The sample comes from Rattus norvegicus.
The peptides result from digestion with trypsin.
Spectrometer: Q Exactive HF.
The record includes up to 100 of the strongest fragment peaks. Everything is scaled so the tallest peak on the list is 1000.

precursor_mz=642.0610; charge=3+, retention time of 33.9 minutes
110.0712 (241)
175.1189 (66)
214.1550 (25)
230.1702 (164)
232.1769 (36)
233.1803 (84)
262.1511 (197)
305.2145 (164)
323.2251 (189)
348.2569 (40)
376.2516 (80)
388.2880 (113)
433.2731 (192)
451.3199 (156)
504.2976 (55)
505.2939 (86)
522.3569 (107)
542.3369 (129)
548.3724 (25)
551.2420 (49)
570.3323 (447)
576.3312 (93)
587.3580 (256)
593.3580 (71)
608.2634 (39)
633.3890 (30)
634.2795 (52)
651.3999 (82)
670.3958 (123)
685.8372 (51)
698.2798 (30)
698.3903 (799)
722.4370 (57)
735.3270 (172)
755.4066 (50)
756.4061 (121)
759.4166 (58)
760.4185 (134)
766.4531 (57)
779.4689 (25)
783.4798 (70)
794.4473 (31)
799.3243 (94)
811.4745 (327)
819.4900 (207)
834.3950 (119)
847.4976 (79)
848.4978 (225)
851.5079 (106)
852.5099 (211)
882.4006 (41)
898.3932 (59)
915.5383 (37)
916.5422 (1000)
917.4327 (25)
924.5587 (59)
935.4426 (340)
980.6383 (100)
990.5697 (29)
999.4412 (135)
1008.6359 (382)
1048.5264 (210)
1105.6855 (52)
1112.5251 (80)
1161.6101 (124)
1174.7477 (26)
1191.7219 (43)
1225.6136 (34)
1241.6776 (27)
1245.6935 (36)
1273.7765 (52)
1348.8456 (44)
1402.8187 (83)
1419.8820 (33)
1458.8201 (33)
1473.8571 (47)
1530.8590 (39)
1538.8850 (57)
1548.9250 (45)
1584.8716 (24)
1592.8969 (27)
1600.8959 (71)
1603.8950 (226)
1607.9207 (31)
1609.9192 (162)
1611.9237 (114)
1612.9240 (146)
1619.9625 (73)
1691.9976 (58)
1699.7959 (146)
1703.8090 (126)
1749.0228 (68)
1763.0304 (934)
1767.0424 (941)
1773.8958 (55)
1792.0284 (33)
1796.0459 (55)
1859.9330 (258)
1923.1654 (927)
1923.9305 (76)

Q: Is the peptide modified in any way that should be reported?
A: Yes, it has a TMTpro tag on the N-terminus, a TMTpro tag on K4 and a TMTpro tag on K10.

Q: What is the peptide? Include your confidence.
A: (tmtpro)-AEAK(tmtpro)PPAEAK(tmtpro)
Probability: 0.99

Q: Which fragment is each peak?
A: 916.5422 y_6, 1008.6359 b_4, 819.4900 y_5, 305.2145 whole tag, 451.3199 y_1, 522.3569 y_2, 980.6383 a_4, 576.3312 b_3, 505.2939 b_2, 1402.8187 b_8, 651.3999 y_3, 376.2516 b_1, 593.3580 b_6-NH3^2, 766.4531 y_9-NH3^2, 722.4370 y_4, 1273.7765 b_7, 1105.6855 b_5, 1473.8571 b_9, 1548.9250 y_9, 1348.8456 y_7, 348.2569 a_1, 1419.8820 y_8, 633.3890 y_3-H2O

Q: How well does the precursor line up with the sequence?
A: theoretical_mz=642.0610; error=0.0 ppm.

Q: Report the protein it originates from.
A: Neurofilament heavy polypeptide (Nefh, P16884), residues 722 to 731.

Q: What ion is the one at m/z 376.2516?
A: m/z 376.2516 is identified as b_1, representing the first residue (A), charge 1+.